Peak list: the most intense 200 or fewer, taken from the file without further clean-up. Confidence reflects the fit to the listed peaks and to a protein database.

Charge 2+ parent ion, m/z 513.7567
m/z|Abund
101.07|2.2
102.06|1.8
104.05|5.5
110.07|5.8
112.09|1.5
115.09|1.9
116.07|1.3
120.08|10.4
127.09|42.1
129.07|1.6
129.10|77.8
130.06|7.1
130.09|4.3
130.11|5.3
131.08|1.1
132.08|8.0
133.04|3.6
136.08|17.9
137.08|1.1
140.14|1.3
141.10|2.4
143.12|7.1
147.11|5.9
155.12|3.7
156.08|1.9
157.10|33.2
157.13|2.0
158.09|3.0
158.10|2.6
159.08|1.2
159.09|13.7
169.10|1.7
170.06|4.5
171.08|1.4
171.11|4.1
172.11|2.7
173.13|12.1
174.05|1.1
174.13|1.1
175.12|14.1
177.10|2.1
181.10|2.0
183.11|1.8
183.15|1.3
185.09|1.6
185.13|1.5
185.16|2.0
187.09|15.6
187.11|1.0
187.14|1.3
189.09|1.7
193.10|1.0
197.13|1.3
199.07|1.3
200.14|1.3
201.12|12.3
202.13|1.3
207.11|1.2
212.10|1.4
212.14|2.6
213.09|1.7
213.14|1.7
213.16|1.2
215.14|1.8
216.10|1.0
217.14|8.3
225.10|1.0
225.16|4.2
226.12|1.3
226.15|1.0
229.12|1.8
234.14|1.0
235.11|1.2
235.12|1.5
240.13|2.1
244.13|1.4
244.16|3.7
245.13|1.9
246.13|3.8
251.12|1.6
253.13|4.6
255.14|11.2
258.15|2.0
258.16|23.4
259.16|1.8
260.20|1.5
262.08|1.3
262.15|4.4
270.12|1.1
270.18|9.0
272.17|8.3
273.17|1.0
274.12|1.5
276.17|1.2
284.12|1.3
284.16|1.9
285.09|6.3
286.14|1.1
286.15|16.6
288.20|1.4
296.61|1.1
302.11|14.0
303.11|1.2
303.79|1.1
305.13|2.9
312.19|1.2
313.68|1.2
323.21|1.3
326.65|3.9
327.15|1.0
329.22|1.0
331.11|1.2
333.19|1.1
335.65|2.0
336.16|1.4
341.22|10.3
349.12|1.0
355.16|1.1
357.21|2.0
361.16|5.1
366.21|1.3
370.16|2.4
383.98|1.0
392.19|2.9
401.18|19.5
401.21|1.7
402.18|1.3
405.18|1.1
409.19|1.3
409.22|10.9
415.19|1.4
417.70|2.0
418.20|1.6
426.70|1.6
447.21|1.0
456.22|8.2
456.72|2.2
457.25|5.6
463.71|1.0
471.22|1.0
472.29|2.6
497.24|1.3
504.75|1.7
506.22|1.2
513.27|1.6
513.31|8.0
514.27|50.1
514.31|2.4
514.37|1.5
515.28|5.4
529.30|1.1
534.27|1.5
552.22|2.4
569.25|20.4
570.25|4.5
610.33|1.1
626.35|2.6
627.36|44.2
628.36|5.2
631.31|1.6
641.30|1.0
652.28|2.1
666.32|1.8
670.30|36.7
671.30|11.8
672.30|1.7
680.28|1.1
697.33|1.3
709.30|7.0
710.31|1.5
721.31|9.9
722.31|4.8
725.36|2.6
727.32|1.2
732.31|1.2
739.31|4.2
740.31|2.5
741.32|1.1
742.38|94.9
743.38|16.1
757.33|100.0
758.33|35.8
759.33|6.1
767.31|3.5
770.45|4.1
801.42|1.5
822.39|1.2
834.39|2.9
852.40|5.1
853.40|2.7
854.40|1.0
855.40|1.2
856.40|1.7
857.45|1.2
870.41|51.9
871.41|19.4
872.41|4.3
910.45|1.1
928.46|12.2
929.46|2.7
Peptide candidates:
#1 GVLSTC[Carbamidomethyl]FSR	confident
Formula: C43H71N13O14S
Share of listed intensity explained: 43%
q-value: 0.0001
Peak annotations:
* 112.09 = imm R-NH3
* 120.08 = imm F
* 129.10 = a2
* 130.11 = a2 13C
* 133.04 = imm C(cam)
* 157.10 = b2
* 158.09 = y1-NH3
* 158.10 = b2 13C
* 171.08 = int. ST-H2O
* 173.13 = int. LS-CO
* 174.13 = int. LS-CO 13C
* 175.12 = y1
* 183.11 = int. LS-H2O
* 185.16 = int. VL-CO
* 189.09 = int. ST
* 201.12 = int. LS
* 202.13 = int. LS 13C
* 207.11 = int. FS-CO
* 213.16 = int. VL
* 235.11 = int. FS
* 262.08 = int. TC[Carbamidomethyl]
* 262.15 = y2
* 270.18 = b3
* 326.65 = y5-H2O++
* 327.15 = y5-H2O++ 13C
* 329.22 = a4
* 331.11 = int. STC[Carbamidomethyl]-H2O
* 335.65 = y5++
* 336.16 = y5++ 13C
* 349.12 = int. STC[Carbamidomethyl]
* 357.21 = b4
* 370.16 = y6-H2O++
* 392.19 = y3-NH3
* 409.22 = y3
* 426.70 = y7-H2O++
* 504.75 = prec-H2O++
* 552.22 = y4-NH3
* 569.25 = y4
* 570.25 = y4 13C
* 652.28 = y5-H2O
* 670.30 = y5
* 671.30 = y5 13C
* 672.30 = y5 13C2
* 739.31 = y6-H2O
* 740.31 = y6-H2O 13C
* 741.32 = y6-H2O 13C2
* 757.33 = y6
* 758.33 = y6 13C
* 759.33 = y6 13C2
* 870.41 = y7
* 871.41 = y7 13C
* 872.41 = y7 13C2
Probable co-eluting peptide: VWDIGGQPR [z=2] - y2 272.17, b2 286.15, b3 401.18, y4 457.25, y5 514.27, y6 627.36, y7 742.38, y8 928.46

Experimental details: Source organism: Actinia fragacea. Experimental condition: material: nematocysts; extract: SDT buffer protein extract, trypsin digest. Proteolysis: trypsin. MS instrument: Q Exactive HF.